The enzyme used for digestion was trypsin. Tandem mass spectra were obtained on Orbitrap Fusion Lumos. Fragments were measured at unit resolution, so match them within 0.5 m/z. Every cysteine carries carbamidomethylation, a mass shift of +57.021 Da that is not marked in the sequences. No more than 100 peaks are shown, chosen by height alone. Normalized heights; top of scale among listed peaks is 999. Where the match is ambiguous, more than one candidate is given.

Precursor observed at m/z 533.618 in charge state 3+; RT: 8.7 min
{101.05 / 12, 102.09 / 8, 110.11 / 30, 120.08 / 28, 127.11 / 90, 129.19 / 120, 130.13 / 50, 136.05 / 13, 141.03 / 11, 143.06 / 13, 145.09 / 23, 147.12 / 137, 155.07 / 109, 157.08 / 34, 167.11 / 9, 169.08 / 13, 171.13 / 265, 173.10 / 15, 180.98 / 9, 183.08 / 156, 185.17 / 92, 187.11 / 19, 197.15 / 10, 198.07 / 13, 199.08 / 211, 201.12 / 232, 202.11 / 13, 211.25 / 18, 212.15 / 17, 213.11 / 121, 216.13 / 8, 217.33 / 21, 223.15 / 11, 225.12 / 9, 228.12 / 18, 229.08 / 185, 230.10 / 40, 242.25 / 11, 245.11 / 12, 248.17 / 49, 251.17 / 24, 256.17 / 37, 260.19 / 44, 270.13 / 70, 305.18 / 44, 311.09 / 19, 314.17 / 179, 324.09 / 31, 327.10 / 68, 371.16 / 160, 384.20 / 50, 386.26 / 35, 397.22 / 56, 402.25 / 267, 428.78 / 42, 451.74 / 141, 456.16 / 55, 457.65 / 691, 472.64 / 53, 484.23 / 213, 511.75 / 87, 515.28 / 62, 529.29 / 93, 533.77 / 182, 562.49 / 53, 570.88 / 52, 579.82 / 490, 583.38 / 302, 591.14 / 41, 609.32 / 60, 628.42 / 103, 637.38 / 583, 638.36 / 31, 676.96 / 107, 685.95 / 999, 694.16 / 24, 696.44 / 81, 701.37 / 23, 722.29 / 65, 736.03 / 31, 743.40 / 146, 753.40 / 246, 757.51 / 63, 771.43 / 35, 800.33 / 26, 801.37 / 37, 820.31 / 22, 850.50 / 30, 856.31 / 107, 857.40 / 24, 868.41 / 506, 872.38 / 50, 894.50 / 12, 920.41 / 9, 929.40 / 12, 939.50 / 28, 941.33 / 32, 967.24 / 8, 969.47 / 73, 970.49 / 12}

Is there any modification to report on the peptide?
No, none.

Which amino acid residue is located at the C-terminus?
Lysine, K.

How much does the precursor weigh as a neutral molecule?
The calculation (m/z − 1.00728) × 3 returns 1597.832 Da.

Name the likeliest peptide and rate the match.
1) LDPDTISRGELPGTK - 0.99

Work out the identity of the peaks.
y1 +K	147.12
y2 +T	248.17
y3 +G	305.18
y4 +P	402.25
y5 +L	515.28
y7 +GE	701.37
y10^2 +ISR	529.29
y11^2 +T	579.82
y12^2 +D	637.38
y13^2 +P	685.95
y13^3	457.65
y14^2 +D	743.40
b2 +LD	229.08
y1-H2O	129.19
y4-H2O	384.20
y12-H2O^2	628.42
a2	201.12

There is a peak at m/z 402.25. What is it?
At m/z 402.25: y4, corresponding to the last 4 residues (PGTK), charge 1+.

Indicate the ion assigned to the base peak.
The peak at m/z 685.95 comes from y13^2, that is, the last 13 residues (PDTISRGELPGTK), charge 2+.

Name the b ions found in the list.
b2.

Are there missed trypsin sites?
1, C-terminal to R8.